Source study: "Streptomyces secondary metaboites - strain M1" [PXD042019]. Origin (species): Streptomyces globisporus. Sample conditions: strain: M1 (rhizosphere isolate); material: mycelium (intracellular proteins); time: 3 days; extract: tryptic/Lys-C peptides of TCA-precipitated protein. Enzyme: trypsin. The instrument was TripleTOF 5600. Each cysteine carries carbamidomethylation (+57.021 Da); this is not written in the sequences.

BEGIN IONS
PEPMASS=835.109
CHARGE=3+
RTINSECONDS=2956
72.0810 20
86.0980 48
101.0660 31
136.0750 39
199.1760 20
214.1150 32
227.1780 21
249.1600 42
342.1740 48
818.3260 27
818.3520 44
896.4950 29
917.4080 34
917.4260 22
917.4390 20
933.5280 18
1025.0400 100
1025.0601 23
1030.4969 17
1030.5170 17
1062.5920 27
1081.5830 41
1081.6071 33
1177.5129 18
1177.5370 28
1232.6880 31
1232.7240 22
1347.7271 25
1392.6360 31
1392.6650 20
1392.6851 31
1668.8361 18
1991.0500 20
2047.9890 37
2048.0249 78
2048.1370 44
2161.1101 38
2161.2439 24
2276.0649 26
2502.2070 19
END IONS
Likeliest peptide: VNQIGSLTETLDAVELAQRNGFK
Chance of being right: 0.90
Runners-up: nothing close
Mods: none; Calculated mass: 2502.3078 Da; Share of listed intensity explained: 31%; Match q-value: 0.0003; Protein match: Enolase (eno, A0A423V6L4); Observed mass: 2502.305 Da
Peak labels: 72.0810 is imm V | 86.0980 is imm L/I | 214.1150 is b2 | 342.1740 is b3 | 933.5280 is y8 | 1025.0400 is y19++ | 1062.5920 is y9 | 1081.5830 is y20++ | 1232.6880 is y11 | 1347.7271 is y12